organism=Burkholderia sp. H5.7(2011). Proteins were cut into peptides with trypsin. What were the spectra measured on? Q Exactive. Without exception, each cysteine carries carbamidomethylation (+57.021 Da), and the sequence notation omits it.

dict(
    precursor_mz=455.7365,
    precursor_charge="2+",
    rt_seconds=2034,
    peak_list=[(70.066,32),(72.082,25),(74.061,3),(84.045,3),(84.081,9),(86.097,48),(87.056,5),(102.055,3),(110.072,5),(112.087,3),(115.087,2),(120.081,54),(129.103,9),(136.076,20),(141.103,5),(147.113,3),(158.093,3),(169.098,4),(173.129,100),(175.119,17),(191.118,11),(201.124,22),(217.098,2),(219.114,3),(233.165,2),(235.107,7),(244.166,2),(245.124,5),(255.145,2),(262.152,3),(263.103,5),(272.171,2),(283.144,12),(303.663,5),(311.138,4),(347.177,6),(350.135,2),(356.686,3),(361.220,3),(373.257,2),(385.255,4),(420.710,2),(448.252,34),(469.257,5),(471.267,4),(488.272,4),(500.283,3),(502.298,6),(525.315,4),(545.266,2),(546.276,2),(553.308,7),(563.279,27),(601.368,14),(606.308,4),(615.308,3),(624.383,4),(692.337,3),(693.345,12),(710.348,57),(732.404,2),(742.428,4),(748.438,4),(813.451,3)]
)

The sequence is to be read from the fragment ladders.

The precursor sits at m/z 455.7365 with charge 2+, so the neutral mass is 909.458 Da.

y-ion series, C-terminus onward, starting at 19.018 (water plus a proton):
y1 175.119: +156.101 = R
y2 262.152: +87.033 = S
y3 361.220: +99.068 = V
y4 448.252: +87.032 = S
y5 563.279: +115.027 = D
y6 710.348: +147.069 = F
What remains between the final y ion and the whole peptide (MH+)? 200.12 = perhaps L/I + S, or T + V (order unknown)

These singly charged ions give only part of the sequence: [gap 200.12]FDSVSR.

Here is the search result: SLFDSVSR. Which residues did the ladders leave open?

The gap of 200.12 is SL, calculated 200.116.
Total: 909.456 Da calculated, 909.458 Da from the precursor.

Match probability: 0.99
Annotated peaks: 72.08 [imm(V)]; 86.10 [imm(L/I)]; 112.09 [imm(R-17)]; 120.08 [imm(F)]; 158.09 [y1-17]; 173.13 [a2]; 175.12 [y1]; 201.12 [b2]; 235.11 [internal FD-28]; 245.12 [y2-17]; 262.15 [y2]; 263.10 [internal FD]; 350.14 [internal FDS]; 361.22 [y3]; 448.25 [y4]; 545.27 [y5-18]; 563.28 [y5]; 692.34 [y6-18]; 710.35 [y6]